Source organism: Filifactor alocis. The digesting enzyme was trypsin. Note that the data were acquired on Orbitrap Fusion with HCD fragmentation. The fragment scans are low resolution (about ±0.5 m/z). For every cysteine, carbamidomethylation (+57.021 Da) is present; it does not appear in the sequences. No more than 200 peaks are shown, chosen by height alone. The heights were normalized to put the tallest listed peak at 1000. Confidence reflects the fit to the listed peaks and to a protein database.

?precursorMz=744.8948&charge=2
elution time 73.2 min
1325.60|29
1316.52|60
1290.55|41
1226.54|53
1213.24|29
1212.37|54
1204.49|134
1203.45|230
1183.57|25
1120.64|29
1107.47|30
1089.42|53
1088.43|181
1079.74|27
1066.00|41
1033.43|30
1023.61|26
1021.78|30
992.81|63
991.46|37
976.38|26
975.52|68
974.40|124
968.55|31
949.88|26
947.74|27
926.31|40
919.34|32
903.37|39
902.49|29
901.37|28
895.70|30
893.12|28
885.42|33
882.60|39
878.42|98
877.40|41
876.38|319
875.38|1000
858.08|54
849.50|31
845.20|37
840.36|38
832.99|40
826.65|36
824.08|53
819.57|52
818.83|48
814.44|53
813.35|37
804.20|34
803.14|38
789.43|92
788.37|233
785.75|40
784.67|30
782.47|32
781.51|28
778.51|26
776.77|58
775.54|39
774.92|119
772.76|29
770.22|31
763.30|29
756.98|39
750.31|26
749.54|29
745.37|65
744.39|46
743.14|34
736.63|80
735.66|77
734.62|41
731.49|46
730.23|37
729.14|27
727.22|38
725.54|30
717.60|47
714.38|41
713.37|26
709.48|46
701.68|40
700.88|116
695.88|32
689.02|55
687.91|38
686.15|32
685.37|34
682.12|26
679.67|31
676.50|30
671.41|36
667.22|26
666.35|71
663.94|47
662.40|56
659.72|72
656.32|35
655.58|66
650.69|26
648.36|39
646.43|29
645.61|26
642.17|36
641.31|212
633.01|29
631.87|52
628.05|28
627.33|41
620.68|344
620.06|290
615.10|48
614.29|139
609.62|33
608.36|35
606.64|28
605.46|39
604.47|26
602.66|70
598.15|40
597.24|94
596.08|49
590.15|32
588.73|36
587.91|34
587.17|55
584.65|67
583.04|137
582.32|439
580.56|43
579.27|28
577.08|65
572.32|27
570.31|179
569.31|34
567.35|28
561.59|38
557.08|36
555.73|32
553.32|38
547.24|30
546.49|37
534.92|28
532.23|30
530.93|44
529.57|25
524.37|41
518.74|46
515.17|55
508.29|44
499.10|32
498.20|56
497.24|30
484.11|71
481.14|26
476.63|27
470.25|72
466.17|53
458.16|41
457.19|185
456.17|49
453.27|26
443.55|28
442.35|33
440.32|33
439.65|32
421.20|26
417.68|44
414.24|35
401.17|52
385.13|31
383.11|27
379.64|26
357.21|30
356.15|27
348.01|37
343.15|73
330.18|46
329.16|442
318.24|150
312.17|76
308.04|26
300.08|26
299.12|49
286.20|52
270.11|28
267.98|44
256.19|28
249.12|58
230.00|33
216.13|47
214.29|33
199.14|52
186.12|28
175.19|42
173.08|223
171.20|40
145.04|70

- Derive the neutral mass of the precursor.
  1487.775 Da = 2 × (m/z − 1.00728).

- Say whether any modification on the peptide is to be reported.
  No modification to report.

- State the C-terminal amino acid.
  The residue is arginine (R).

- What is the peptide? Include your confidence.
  {"TALDNVSFAIQPGR": "99%"}

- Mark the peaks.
  - 329.16: y3
- 457.19: y4
- 570.31: y5
- 641.31: y6
- 788.37: y7
- 875.38: y8
- 974.40: y9
- 1088.43: y10
- 1203.45: y11
- 173.08: b2
- 286.20: b3
- 401.17: b4
- 515.17: b5
- 614.29: b6
- 919.34: b9
- 383.11: b4-H2O
- 498.20: b5-NH3
- 597.24: b6-NH3
- 901.37: b9-H2O
- 145.04: a2
- 458.16: y4 M+1
- 598.15: b6-NH3 M+1
- 615.10: b6 M+1
- 642.17: y6 M+1
- 789.43: y7 M+1
- 876.38: y8 M+1
- 975.52: y9 M+1
- 1089.42: y10 M+1
- 1204.49: y11 M+1